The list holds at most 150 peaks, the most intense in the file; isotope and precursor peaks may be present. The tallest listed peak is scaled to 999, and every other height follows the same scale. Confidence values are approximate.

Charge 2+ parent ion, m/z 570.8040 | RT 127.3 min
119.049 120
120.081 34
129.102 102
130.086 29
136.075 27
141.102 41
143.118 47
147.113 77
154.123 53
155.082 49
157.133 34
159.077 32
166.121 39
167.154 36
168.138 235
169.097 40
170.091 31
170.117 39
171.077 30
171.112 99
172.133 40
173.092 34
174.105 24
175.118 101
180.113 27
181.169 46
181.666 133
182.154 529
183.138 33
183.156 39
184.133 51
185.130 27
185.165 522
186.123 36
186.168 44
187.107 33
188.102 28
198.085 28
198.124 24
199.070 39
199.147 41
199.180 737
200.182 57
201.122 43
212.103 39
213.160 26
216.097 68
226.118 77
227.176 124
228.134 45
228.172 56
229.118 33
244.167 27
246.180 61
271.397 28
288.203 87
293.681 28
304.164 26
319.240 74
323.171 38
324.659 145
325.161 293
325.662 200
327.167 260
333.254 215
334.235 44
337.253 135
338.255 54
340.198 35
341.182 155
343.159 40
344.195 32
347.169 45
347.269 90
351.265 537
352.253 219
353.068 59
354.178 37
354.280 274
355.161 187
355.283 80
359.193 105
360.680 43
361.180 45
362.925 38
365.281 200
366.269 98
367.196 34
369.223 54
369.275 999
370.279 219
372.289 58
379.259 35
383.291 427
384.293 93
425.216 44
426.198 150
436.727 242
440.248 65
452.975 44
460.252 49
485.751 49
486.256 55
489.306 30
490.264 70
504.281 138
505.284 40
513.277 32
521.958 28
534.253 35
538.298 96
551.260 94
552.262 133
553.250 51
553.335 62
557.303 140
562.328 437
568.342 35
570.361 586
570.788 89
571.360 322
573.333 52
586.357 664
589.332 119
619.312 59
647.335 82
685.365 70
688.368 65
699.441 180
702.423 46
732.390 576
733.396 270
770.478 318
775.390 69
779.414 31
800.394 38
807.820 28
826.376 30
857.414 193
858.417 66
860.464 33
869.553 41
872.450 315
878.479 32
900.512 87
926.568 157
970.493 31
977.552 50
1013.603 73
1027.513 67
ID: IGIGDQPAVDR, fairly confident
Modifications: none | Formula: C48H81N15O17 | Precursor error: -0.0 ppm | Explained intensity: 6% | Backbone bonds with an ion: 8 of 10 | From protein: ESX-1 secretion system protein EccCa1 (eccCa1, P9WNB3) | Position in protein: 161-171 | Observed mass: 1139.593 Da
Peak annotations:
175.118	y(1)
460.252	y(4)
557.303	y(5)
685.365	y(6)
800.394	y(7)
857.414	y(8)
970.493	y(9)
485.751	y(9)(2+)
1027.513	y(10)
171.112	b(2)
143.118	a(2)
486.256	y(9)(2+) iso1
858.417	y(8) iso1
Probably co-isolated: QSGVALPGSVVK (2+, m/z 571.33): y(1) 147.113, b(2) 216.097, y(2) 246.180, y(5) 489.306, y(6) 586.357, y(7) 699.441, y(8) 770.478, y(10) 926.568, y(11) 1013.603

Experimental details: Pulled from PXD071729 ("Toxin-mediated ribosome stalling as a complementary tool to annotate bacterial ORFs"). The sample was obtained from Mycobacterium tuberculosis H37Rv. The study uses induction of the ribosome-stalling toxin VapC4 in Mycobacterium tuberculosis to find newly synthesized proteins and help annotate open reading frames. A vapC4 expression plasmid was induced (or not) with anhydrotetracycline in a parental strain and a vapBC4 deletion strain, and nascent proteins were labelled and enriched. The protease here was trypsin. The data come from Orbitrap Eclipse.